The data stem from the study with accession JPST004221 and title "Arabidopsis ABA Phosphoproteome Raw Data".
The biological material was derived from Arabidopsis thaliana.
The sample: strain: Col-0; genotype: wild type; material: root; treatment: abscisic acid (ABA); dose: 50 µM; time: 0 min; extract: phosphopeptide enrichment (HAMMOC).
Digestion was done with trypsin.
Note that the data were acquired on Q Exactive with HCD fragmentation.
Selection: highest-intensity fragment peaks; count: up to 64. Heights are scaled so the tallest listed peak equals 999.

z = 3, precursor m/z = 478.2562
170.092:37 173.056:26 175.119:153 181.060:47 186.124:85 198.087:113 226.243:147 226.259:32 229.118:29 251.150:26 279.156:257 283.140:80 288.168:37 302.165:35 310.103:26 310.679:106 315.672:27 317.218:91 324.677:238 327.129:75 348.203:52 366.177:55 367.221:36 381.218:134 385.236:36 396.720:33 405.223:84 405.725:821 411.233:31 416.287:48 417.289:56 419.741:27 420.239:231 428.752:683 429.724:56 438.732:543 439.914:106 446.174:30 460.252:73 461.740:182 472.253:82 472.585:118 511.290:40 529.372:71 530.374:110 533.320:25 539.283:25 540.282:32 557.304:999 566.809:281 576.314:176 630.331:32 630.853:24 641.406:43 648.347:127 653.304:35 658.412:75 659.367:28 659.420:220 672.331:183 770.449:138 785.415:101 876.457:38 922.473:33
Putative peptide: N[Deamidated]GKPLHLDPGLDR - 99%
Mods: deamidation on N1 | Monoisotopic mass: 1431.7470 Da | Intensity explained: 55% | Backbone bonds with an ion: 9 of 12 | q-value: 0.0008 | Neutral mass: 1431.747 Da
Annotation:
173.056  b2
175.119  y1
186.124  internal-GK
229.118  internal-LD
251.150  internal-LH
279.156  y5^2
283.140  b3-18
315.672  b6-18^2
324.677  b6^2
348.203  internal-PLH
366.177  internal-HLD
381.218  b7^2
429.724  b8-18^2
438.732  b8^2
439.914  y12^3
460.252  y4
461.740  y8^2
472.253  prec-18^3
472.585  prec-17^3
511.290  b5
540.282  y5-17
557.304  y5
566.809  y10^2
576.314  internal-PLHLD
630.331  b6-18
630.853  y11^2
648.347  b6
659.367  y12^2
672.331  y6
785.415  y7
876.457  b8
922.473  y8